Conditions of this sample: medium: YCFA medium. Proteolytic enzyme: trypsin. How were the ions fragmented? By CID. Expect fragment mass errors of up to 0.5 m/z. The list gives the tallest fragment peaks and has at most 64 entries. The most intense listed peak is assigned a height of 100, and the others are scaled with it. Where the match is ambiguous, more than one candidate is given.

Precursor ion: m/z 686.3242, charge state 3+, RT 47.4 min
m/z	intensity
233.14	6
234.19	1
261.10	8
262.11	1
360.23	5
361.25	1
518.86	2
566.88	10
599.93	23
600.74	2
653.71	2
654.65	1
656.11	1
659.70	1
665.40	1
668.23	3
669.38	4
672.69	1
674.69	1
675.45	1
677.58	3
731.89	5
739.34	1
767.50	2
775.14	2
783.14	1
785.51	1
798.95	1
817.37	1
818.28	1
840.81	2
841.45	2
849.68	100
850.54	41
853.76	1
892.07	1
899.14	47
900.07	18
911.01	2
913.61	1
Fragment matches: 849.68 is y15++; 566.88 is y15+++; 899.14 is y16++ +V; 599.93 is y16+++; 261.10 is b2 +FI; 360.23 is b3 +V; 233.14 is a2; 361.25 is b3 isotope
What it could be:
1. FIVPIQHEGPAEM(ox)MNDGR, about even
2. FIVPIQHEGPAEMM(ox)NDGR, about even
Localization is not certain.
Protein's organism: Butyrivibrio fibrisolvens
Measured neutral mass: 2055.951 Da